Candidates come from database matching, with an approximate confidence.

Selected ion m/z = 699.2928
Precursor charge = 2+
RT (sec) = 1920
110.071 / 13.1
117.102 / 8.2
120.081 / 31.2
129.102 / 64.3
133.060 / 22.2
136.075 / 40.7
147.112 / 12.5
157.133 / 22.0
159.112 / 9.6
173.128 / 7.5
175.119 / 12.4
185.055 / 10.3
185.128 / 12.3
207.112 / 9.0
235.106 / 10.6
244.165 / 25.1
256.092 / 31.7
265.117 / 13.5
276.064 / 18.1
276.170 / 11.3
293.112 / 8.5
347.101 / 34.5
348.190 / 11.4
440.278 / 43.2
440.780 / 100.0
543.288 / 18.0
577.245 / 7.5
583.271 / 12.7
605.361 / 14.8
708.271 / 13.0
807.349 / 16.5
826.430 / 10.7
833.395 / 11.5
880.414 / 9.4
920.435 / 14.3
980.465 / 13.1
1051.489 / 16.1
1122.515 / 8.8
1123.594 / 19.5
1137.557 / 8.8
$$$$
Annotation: 147.112 -> y1 | 577.245 -> y5 | 807.349 -> y7 | 920.435 -> y8 | 1122.515 -> y10 | 276.064 -> b2 | 347.101 -> b3 | 129.102 -> y1-H2O
Peptide candidates:
1) DC(cam)AMLVMDEADK (confidence 99%)
Mods: carbamidomethylation on C2 | Molecular formula: C55H92N14O22S3 | Theoretical neutral mass: 1396.5673 Da | Mass error: +2.7 ppm | Bonds covered: 6 of 11 | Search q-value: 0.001 | Measured neutral mass: 1396.571 Da | Order taken from the database: D1-C2, V6-M7, D8-D11

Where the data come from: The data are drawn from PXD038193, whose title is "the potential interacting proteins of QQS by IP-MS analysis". The material is from Arabidopsis thaliana. Recorded for this sample: material: anthers; time: flower stage 12-15; genotype: QQS overexpression (35S:QQS-Flag); extract: anti-FLAG immunoprecipitation. The proteins were cleaved with trypsin. Fragmentation: HCD; instrument: LTQ.